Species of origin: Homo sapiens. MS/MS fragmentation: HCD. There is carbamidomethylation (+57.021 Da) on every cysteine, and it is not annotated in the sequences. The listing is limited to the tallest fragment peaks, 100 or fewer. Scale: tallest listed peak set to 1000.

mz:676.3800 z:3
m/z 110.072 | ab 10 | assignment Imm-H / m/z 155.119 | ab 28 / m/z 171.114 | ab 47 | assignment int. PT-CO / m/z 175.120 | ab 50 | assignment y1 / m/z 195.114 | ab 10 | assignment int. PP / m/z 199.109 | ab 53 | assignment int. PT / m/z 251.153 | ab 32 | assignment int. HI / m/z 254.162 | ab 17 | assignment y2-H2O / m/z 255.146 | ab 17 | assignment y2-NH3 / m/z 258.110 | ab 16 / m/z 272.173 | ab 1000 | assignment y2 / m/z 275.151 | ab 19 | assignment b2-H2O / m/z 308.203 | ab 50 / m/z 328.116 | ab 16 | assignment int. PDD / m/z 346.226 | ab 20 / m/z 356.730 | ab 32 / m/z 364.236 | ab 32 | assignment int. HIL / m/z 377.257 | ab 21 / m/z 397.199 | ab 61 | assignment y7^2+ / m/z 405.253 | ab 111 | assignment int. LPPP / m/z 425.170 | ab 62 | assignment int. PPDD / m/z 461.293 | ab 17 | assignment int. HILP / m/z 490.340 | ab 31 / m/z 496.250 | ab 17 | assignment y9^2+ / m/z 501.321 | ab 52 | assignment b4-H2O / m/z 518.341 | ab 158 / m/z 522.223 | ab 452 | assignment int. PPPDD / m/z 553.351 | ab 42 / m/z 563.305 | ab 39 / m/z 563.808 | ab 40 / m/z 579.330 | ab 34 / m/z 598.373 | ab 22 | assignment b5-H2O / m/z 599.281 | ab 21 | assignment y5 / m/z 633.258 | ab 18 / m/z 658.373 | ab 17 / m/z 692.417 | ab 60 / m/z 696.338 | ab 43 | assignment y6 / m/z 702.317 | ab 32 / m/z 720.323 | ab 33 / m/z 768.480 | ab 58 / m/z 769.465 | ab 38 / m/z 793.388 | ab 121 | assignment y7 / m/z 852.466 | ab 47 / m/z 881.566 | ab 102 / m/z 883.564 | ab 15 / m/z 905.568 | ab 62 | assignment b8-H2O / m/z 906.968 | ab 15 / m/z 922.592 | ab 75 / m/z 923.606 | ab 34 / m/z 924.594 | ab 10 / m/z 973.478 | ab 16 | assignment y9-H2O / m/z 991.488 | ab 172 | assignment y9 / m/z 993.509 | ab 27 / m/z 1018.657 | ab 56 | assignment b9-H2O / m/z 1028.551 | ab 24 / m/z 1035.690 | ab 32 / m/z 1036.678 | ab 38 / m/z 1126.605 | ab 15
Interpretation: (ac)-LHILPPPLIPTPPPDDPR
Confidence: fairly confident
Precursor mass error: -3.4 ppm
Protein: Sorting nexin-15 (SNX15, Q9NRS6)
Location: 138-155
Taxon: Homo sapiens